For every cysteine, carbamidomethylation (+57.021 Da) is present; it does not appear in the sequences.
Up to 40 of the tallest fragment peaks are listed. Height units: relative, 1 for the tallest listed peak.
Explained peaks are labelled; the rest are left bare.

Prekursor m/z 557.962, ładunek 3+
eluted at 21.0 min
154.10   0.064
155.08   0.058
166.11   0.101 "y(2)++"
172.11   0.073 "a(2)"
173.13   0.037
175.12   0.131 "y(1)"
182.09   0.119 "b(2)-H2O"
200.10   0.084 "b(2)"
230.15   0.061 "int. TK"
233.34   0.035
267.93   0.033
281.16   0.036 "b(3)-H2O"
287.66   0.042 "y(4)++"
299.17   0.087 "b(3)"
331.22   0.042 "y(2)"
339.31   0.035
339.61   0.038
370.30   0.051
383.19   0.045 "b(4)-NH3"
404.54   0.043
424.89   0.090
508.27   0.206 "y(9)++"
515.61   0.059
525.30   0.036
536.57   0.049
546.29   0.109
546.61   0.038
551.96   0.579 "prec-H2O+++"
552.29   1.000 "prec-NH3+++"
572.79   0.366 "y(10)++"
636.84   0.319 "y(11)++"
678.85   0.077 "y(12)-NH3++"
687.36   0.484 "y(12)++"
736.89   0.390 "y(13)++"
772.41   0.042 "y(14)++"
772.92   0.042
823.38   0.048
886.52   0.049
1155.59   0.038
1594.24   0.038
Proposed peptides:
  QAVTKEGLAAENERR | very high
Mods: none | Molecular formula: C68H118N24O25 | Intensity explained: 81% | Cleavages seen: 9 of 14 | Measured neutral mass: 1670.864 Da | Order not shown by the fragments: G7-E11, N12-E13

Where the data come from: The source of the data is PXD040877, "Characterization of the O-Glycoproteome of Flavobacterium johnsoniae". Sample species: Flavobacterium johnsoniae UW101. Digested with trypsin. Data were collected on Orbitrap Fusion Lumos.